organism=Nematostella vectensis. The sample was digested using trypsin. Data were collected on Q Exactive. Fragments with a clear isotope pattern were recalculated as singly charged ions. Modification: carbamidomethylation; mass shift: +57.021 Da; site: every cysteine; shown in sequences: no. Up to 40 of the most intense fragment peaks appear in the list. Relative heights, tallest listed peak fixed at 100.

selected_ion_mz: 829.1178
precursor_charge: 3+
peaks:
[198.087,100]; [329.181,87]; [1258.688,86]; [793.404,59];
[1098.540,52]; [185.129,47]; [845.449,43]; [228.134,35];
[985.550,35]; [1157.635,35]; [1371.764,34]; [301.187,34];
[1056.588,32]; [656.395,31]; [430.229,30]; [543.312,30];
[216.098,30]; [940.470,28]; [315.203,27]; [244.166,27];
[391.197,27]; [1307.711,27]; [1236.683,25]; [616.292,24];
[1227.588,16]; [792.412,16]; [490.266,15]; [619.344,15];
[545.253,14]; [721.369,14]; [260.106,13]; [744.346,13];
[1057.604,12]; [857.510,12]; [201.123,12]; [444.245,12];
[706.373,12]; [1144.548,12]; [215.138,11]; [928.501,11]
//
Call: (carb)-TAITDAAGVASLLTTAETVIVEAPK
Confidence in the match: 0.90
Molecular formula: C108H185N27O39
Matched intensity: 66%
Bonds covered: 16 of 24
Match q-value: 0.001
Neutral mass: 2484.332 Da
Order taken from the database: T1-A2, A7-G8, V9-L12, E17-V19, P24-K25
Labelled peaks:
- 244.166: y2
- 315.203: y3
- 444.245: y4
- 543.312: y5
- 656.395: y6
- 985.550: y9
- 1056.588: y10
- 1157.635: y11
- 1258.688: y12
- 1371.764: y13
- 216.098: b2
- 329.181: b3
- 430.229: b4
- 545.253: b5
- 616.292: b6
- 744.346: b8
- 198.087: b2-H2O
- 301.187: a3
- 185.129: internal-AI
- 201.123: internal-SL
- 215.138: internal-IT
- 228.134: internal-AGV